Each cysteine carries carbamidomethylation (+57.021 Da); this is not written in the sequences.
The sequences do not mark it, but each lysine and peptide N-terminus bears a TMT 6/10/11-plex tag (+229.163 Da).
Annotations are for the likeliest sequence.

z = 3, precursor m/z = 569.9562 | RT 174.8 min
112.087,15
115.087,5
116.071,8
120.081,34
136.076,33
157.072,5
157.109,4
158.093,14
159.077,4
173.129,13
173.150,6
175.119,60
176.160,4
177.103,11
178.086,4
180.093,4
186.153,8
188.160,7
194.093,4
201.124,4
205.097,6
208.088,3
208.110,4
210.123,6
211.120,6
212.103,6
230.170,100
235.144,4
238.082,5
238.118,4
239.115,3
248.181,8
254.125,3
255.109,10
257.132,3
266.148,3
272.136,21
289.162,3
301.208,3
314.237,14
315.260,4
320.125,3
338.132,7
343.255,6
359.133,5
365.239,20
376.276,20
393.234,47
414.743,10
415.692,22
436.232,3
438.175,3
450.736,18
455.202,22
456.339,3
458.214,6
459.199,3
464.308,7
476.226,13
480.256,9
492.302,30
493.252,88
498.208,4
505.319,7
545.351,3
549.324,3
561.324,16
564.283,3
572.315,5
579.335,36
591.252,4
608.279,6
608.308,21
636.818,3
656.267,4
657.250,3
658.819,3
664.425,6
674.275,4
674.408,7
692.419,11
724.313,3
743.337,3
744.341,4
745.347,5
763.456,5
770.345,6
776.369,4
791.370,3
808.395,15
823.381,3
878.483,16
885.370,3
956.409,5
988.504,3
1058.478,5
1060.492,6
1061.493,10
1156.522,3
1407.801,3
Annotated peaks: no ion series assigned
Peptide call: unknown
Precursor neutral mass: 1706.847 Da

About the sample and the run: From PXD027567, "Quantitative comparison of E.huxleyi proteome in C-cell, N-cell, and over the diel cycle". organism=Emiliania huxleyi. Proteolysis was carried out with trypsin. Recorded with HCD fragmentation (instrument: Q Exactive HF).